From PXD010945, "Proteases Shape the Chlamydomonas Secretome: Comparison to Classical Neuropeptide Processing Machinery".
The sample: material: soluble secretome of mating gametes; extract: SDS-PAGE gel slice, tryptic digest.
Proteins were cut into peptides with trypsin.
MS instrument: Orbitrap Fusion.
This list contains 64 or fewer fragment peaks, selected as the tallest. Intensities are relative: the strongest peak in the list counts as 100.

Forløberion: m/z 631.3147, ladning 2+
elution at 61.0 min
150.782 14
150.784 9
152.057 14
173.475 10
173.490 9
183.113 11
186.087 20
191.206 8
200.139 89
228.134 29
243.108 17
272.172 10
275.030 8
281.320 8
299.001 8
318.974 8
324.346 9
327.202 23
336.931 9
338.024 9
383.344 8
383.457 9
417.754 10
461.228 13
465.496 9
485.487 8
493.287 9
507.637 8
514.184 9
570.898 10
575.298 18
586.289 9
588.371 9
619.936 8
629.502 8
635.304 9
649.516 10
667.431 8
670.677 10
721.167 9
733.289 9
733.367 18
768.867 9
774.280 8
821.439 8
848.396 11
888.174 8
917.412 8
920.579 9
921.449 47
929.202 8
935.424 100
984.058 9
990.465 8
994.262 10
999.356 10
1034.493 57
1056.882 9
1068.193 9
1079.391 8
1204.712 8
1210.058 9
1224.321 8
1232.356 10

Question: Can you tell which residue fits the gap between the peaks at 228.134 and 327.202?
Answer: The residue matching the gap of 99.068 is valine (V), residue mass 99.068.

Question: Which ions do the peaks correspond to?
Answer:
935.424 y9
200.139 a2
1034.493 y10
228.134 b2
327.202 b3
575.298 y5
733.367 y7
848.396 y8
272.172 y2
990.465 b10
917.412 y9-H2O

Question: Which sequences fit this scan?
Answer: NLVSDSAAMTPR (confidence 99%)

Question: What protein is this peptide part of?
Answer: WSC domain-containing protein (CHLRE_10g421150v5, A0A2K3D969), residues 2121 to 2132.